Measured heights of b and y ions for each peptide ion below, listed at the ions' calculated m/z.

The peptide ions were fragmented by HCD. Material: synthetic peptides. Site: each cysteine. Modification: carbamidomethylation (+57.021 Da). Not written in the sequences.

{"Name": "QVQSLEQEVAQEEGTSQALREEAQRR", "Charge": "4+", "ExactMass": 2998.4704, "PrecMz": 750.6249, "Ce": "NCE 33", "mz_values": [175.119, 228.134, 265.662, 330.183, 356.193, 544.280, 629.980, 653.659, 672.361, 685.352, 686.682, 722.884, 729.696, 751.395, 772.383, 815.397, 815.916, 853.092, 880.438, 882.102, 924.788, 942.453, 944.467, 957.811, 979.986, 1029.520, 1094.041, 1158.070, 1222.592], "intensity_values": [314, 200, 61, 43, 70, 39, 38, 197, 88, 65, 143, 72, 142, 999, 322, 377, 269, 102, 276, 366, 360, 61, 227, 78, 380, 153, 75, 51, 51], "ann": ["y1", "b2", "y4^2", "y5^2", "b3", "y14^3", "y16^3", "y17^3", "y11^2", "b6", "y18^3", "y12^2", "y19^3", "y13^2", "y20^3", "y21^3", "y14^2", "y22^3", "y15^2", "y23^3", "y24^3", "b8", "y16^2", "y25^3", "y17^2", "y18^2", "y19^2", "y20^2", "y21^2"]}

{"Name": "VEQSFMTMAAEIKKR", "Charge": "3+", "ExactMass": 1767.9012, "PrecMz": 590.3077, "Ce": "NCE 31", "mz_values": [175.119, 229.118, 303.214, 357.177, 372.740, 408.259, 431.309, 473.779, 524.303, 544.393, 589.823, 663.357, 673.436, 706.873, 744.473, 770.902, 815.510, 835.424, 946.550, 1047.598, 1178.638, 1325.707, 1412.739], "intensity_values": [236, 342, 63, 55, 42, 64, 111, 127, 345, 90, 999, 232, 138, 478, 239, 372, 319, 163, 186, 231, 99, 37, 30], "ann": ["y1", "b2", "y2", "b3", "y6^2", "y7^2", "y3", "y8^2", "y9^2", "y4", "y10^2", "y11^2", "y5", "y12^2", "y6", "y13^2", "y7", "y14^2", "y8", "y9", "y10", "y11", "y12"]}

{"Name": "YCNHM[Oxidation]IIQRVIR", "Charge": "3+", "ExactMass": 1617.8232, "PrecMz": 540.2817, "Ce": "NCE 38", "mz_values": [175.119, 272.190, 288.203, 324.101, 336.219, 361.623, 387.271, 392.761, 438.144, 449.303, 522.821, 575.203, 591.350, 648.372, 728.387, 784.515, 897.599], "intensity_values": [999, 41, 70, 462, 55, 49, 166, 225, 54, 456, 279, 88, 340, 325, 299, 55, 72], "ann": ["y1", "y4^2", "y2", "b2", "y5^2", "b5^2", "y3", "y6^2", "b3", "y7^2", "y8^2", "b4", "y9^2", "y10^2", "y11^2", "y6", "y7"]}

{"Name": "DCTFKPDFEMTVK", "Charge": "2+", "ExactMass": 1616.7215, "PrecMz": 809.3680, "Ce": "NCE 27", "mz_values": [147.113, 246.181, 276.065, 347.229, 377.113, 478.269, 524.181, 547.781, 570.737, 671.839, 751.855, 754.380, 864.356, 966.460, 1094.555, 1140.467, 1241.623, 1342.671, 1372.555], "intensity_values": [171, 117, 131, 80, 186, 105, 84, 37, 33, 97, 407, 79, 78, 999, 237, 91, 102, 47, 43], "ann": ["y1", "y2", "b2", "y3", "b3", "y4", "b4", "y9^2", "b9^2", "y11^2", "y12^2", "y6", "b7", "y8", "y9", "b9", "y10", "y11", "b11"]}

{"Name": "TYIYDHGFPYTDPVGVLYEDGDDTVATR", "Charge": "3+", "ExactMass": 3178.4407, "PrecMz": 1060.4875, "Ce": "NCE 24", "mz_values": [175.119, 265.118, 276.167, 347.204, 621.268, 677.810, 777.374, 834.395, 835.380, 853.915, 863.891, 913.425, 949.422, 997.441, 1078.465, 1092.011, 1241.528, 1257.557, 1354.612, 1473.632, 1510.702], "intensity_values": [131, 155, 132, 228, 103, 105, 221, 410, 208, 184, 450, 412, 569, 568, 607, 119, 999, 123, 546, 348, 162], "ann": ["y1", "b2", "y2", "y3", "y11^2", "y12^2", "y7", "y8", "b14^2", "y16^2", "b15^2", "b16^2", "y9", "b8", "y10", "y20^2", "y11", "b10", "y12", "b12", "y14"]}

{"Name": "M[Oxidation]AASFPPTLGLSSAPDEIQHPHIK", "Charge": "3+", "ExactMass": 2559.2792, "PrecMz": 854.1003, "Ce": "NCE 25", "mz_values": [147.113, 219.080, 290.117, 377.149, 494.309, 524.217, 607.320, 729.870, 970.515, 1019.042, 1092.576, 1136.092, 1171.611, 1213.632], "intensity_values": [24, 146, 110, 35, 25, 31, 20, 20, 71, 999, 123, 264, 147, 67], "ann": ["y1", "b2", "b3", "b4", "y4", "b5", "y10^2", "y13^2", "y18^2", "y19^2", "y20^2", "y21^2", "y22^2", "y10"]}

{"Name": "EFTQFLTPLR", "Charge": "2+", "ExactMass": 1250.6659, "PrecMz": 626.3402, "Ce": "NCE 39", "mz_values": [175.119, 277.118, 288.203, 378.166, 385.256, 486.303, 506.225, 599.388, 653.293, 746.456, 874.515, 975.562], "intensity_values": [374, 172, 29, 25, 622, 610, 17, 731, 5, 999, 333, 345], "ann": ["y1", "b2", "y2", "b3", "y3", "y4", "b4", "y5", "b5", "y6", "y7", "y8"]}

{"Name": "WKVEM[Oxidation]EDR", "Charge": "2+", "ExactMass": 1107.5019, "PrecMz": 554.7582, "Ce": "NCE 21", "mz_values": [175.119, 290.146, 315.182, 414.250, 419.188, 461.719, 467.702, 543.293, 566.224, 695.266, 794.335, 819.371, 922.430, 934.398], "intensity_values": [122, 115, 325, 152, 18, 217, 14, 71, 120, 280, 999, 88, 56, 123], "ann": ["y1", "y2", "b2", "b3", "y3", "y7^2", "b7^2", "b4", "y4", "y5", "y6", "b6", "y7", "b7"]}

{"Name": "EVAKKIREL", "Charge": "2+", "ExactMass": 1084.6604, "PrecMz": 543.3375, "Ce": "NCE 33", "mz_values": [229.118, 300.155, 329.716, 393.763, 413.269, 417.246, 429.282, 477.790, 478.816, 530.330, 658.425, 669.429, 786.520, 857.557], "intensity_values": [222, 31, 35, 181, 58, 170, 552, 303, 209, 471, 999, 22, 392, 772], "ann": ["b2", "b3", "y5^2", "y6^2", "b7^2", "y3", "y7^2", "b8^2", "y8^2", "y4", "y5", "b6", "y6", "y7"]}

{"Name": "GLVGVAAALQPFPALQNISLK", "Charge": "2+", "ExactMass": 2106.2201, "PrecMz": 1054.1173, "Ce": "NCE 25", "mz_values": [147.113, 260.197, 270.181, 327.203, 347.229, 426.271, 460.313, 497.308, 568.345, 574.356, 614.358, 639.382, 678.388, 702.414, 752.466, 805.967, 815.499, 841.485, 880.525, 919.530, 969.065, 977.578, 983.588, 1124.646, 1130.657, 1227.710, 1292.736, 1355.768, 1405.820, 1468.852, 1533.879, 1539.889, 1610.927, 1681.964, 1761.006], "intensity_values": [12, 15, 10, 63, 67, 65, 10, 86, 131, 36, 4, 279, 6, 37, 275, 4, 21, 11, 251, 7, 6, 11, 126, 24, 24, 999, 5, 210, 6, 170, 6, 115, 64, 52, 13], "ann": ["y1", "y2", "b3", "b4", "y3", "b5", "y4", "b6", "b7", "y5", "y11^2", "b8", "y12^2", "y6", "b9", "y15^2", "y7", "y16^2", "b10", "y18^2", "y19^2", "b11", "y9", "b12", "y10", "y11", "b14", "y12", "b15", "y13", "b16", "y14", "y15", "y16", "b18"]}